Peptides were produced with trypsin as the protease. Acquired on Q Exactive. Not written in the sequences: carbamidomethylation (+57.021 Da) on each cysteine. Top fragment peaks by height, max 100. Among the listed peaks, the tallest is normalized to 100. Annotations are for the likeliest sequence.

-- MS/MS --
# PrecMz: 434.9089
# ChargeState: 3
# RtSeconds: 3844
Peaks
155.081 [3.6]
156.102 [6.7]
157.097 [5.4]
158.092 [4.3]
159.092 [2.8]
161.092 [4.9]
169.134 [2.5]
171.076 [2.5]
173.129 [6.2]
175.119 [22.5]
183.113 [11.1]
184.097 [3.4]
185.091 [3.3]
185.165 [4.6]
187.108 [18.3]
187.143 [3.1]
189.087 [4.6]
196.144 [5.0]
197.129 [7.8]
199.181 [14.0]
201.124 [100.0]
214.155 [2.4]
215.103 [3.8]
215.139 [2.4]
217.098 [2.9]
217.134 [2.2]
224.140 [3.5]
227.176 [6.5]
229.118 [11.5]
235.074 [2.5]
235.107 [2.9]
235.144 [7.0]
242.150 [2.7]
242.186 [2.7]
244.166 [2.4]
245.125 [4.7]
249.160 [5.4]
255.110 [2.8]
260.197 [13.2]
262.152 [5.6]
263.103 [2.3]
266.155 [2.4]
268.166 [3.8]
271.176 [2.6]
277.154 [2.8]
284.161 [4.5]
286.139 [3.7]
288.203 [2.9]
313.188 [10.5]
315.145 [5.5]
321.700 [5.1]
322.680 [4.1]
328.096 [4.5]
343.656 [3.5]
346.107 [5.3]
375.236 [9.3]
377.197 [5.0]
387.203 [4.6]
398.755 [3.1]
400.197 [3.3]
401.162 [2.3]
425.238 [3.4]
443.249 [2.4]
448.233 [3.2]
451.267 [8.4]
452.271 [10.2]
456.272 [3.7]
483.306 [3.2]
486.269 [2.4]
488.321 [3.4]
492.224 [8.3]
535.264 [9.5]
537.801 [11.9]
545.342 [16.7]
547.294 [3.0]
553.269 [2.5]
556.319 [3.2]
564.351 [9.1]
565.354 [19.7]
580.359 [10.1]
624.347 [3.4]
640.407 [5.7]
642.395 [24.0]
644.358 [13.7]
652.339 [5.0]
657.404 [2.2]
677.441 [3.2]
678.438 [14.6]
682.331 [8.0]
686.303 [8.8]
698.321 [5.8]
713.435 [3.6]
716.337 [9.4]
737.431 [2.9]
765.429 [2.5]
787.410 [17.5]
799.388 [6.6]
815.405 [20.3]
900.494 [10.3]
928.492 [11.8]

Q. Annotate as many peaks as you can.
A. 175.119 y1; 262.152 y2; 375.236 y3; 488.321 y4; 545.342 y5; 642.395 y6; 321.700 y6++; 713.435 y7; 227.176 b2; 443.249 b4; 815.405 b8; 928.492 b9; 158.092 y1-NH3; 245.125 y2-NH3; 313.188 y6-NH3++; 425.238 b4-H2O; 199.181 a2; 900.494 a9; 268.166 int(PGI)

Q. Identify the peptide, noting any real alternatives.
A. LIESM(+15.99)APGIISR, probability 0.99

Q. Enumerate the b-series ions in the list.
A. b2, b4, b8 and b9.